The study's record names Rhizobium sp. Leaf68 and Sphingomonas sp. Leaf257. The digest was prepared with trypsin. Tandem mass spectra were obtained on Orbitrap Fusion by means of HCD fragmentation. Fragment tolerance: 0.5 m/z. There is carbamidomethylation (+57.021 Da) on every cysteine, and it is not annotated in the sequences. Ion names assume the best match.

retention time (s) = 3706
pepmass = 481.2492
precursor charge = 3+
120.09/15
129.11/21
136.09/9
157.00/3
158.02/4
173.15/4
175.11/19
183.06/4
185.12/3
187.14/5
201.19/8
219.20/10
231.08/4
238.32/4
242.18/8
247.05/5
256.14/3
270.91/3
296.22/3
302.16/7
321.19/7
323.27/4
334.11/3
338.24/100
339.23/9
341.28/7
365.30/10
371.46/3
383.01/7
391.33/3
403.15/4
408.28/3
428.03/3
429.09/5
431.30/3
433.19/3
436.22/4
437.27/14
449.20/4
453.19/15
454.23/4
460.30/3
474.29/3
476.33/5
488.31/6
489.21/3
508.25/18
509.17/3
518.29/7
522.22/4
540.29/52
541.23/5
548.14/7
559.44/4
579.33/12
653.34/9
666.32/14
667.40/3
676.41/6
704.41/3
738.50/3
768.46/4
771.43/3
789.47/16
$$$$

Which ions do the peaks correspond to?
| m/z | ion |
|---|---|
| 175.11 | y(1) +R |
| 338.24 | y(2) +Y |
| 453.19 | y(3) +D |
| 540.29 | y(4) +S |
| 653.34 | y(5) +L |
| 768.46 | y(6) +D |
| 242.18 | b(2) +LK |
| 341.28 | b(3) +V |
| 488.31 | b(4) +F |
| 559.44 | b(5) +A |
| 789.47 | b(7) +DD |
| 321.19 | y(2)-17 |
| 436.22 | y(3)-17 |
| 522.22 | y(4)-18 |
| 323.27 | b(3)-18 |
| 771.43 | b(7)-18 |
| 120.09 | imm. F |
| 136.09 | imm. Y |
| 454.23 | y(3) isotope |
| 541.23 | y(4) isotope |

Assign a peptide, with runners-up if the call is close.
LKVFADDLSDYR
Confidence in the match: 99%
Could also be: n/a